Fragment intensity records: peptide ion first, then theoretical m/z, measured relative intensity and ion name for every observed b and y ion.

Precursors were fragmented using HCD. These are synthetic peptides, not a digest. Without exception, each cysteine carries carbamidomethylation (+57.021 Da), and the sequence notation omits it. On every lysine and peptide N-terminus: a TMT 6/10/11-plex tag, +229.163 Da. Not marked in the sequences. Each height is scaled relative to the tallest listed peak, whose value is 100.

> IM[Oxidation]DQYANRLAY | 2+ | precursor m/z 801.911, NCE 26
182.081 = 4 (y1)
253.118 = 4 (y2)
343.254 = 28 (b1)
490.290 = 4 (b2)
522.303 = 4 (y4)
605.317 = 64 (b3)
619.313 = 24 (b8 2+)
636.346 = 5 (y5)
675.856 = 12 (b9 2+)
707.383 = 10 (y6)
711.374 = 40 (b10 2+)
733.375 = 8 (b4)
870.447 = 9 (y7)
896.439 = 14 (b5)
967.476 = 12 (b6)
998.505 = 100 (y8)
1081.519 = 5 (b7)
1113.532 = 9 (y9)

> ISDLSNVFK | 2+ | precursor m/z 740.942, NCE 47
343.254 = 34 (b1)
376.276 = 39 (y1)
430.286 = 15 (b2)
523.344 = 35 (y2)
545.313 = 100 (b3)
622.413 = 9 (y3)
658.397 = 18 (b4)
736.456 = 6 (y4)
745.429 = 18 (b5)
823.488 = 7 (y5)
859.472 = 29 (b6)
936.572 = 5 (y6)
958.541 = 5 (b7)
1051.599 = 1 (y7)
1105.609 = 2 (b8)
1138.631 = 4 (y8)

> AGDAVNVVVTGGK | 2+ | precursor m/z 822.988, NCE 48
301.207 = 17 (b1)
358.229 = 8 (b2)
376.276 = 11 (y1)
433.297 = 6 (y2)
473.256 = 100 (b3)
490.319 = 11 (y3)
544.293 = 33 (b4)
591.366 = 11 (y4)
643.361 = 16 (b5)
644.377 = 5 (y11 2+)
690.435 = 5 (y5)
757.404 = 31 (b6)
789.503 = 2 (y6)
856.473 = 7 (b7)
955.541 = 2 (b8)

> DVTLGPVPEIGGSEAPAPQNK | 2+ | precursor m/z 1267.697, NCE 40
345.197 = 51 (b1)
376.276 = 18 (y1)
444.266 = 33 (b2)
490.319 = 18 (y2)
545.313 = 57 (b3)
618.377 = 4 (y3)
658.397 = 26 (b4)
715.430 = 100 (y4)
786.467 = 5 (y5)
812.472 = 8 (b6)
883.520 = 37 (y6)
911.540 = 15 (b7)
954.557 = 7 (y7)
1083.600 = 1 (y8)
1137.635 = 4 (b9)
1170.632 = 1 (y9)
1227.653 = 1 (y10)
1250.719 = 1 (b10)
1284.675 = 3 (y11)
1397.759 = 1 (y12)
1580.837 = 1 (b14)
1623.854 = 3 (y14)

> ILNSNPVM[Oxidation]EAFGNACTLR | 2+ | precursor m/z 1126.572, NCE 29
175.119 = 21 (y1)
343.254 = 71 (b1)
456.338 = 50 (b2)
549.281 = 7 (y4)
570.381 = 43 (b3)
620.318 = 7 (y5)
657.413 = 36 (b4)
771.456 = 100 (b5)
791.383 = 21 (y7)
938.451 = 14 (y8)
967.577 = 29 (b7)
1009.488 = 36 (y9)
1114.613 = 7 (b8)
1138.531 = 14 (y10)
1243.655 = 7 (b9)
1285.566 = 7 (y11)
1314.693 = 7 (b10)
1481.688 = 36 (y13)
1595.730 = 7 (y14)
1796.805 = 7 (y16)

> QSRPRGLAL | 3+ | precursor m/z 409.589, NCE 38
132.102 = 100 (y1)
203.139 = 35 (y2)
301.185 = 31 (b3 2+)
358.229 = 43 (b1)
427.762 = 8 (b5 2+)
435.269 = 16 (y8 2+)
445.261 = 22 (b2)
456.272 = 14 (b6 2+)
512.814 = 16 (b7 2+)
548.333 = 8 (b8 2+)
601.362 = 4 (b3)
626.398 = 43 (y6)

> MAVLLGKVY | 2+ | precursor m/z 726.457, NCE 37
182.081 = 1 (y1)
361.211 = 52 (b1)
432.248 = 81 (b2)
531.316 = 100 (b3)
586.385 = 75 (b7 2+)
635.920 = 34 (b8 2+)
638.407 = 13 (y3)
644.400 = 95 (b4)
695.429 = 74 (y4)
757.484 = 53 (b5)
808.513 = 58 (y5)
814.506 = 22 (b6)
921.597 = 62 (y6)
1020.665 = 28 (y7)
1091.703 = 43 (y8)

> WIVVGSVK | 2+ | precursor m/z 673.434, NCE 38
376.276 = 86 (y1)
416.250 = 100 (b1)
475.344 = 12 (y2)
529.334 = 63 (b2)
562.376 = 16 (y3)
619.398 = 68 (y4)
628.402 = 58 (b3)
718.466 = 51 (y5)
727.470 = 24 (b4)
784.492 = 7 (b5)
817.534 = 38 (y6)
871.524 = 18 (b6)
930.619 = 23 (y7)
970.592 = 3 (b7)

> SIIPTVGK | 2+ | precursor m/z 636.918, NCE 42
317.202 = 100 (b1)
376.276 = 34 (y1)
430.286 = 77 (b2)
433.297 = 1 (y2)
543.370 = 39 (b3)
730.466 = 48 (y5)
843.550 = 20 (y6)
897.561 = 3 (b7)
956.634 = 4 (y7)

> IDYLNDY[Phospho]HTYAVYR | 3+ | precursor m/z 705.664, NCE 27
175.119 = 20 (y1)
338.182 = 19 (y2)
343.254 = 9 (b1)
437.251 = 14 (y3)
455.233 = 51 (y7 2+)
458.281 = 31 (b2)
508.288 = 29 (y4)
576.747 = 100 (y8 2+)
621.345 = 24 (b3)
634.261 = 20 (y9 2+)
671.351 = 60 (y5)
672.297 = 44 (b8 2+)
691.282 = 30 (y10 2+)
722.821 = 46 (b9 2+)
734.429 = 20 (b4)
772.399 = 64 (y6)
804.353 = 14 (b10 2+)
829.356 = 22 (y12 2+)
839.871 = 32 (b11 2+)
848.472 = 11 (b5)
889.405 = 18 (b12 2+)
909.458 = 23 (y7)
963.498 = 65 (b6)
1152.487 = 6 (y8)
1206.528 = 25 (b7)
1267.514 = 7 (y9)

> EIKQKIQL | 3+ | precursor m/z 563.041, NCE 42
132.102 = 8 (y1)
260.160 = 9 (y2)
359.213 = 100 (b1)
415.281 = 18 (b3 2+)
472.297 = 42 (b2)
479.310 = 31 (b4 2+)
608.413 = 35 (y6 2+)
657.939 = 15 (b5 2+)
664.955 = 34 (y7 2+)
714.481 = 6 (b6 2+)
730.502 = 29 (y4)
829.555 = 7 (b3)
858.561 = 21 (y5)
957.613 = 8 (b4)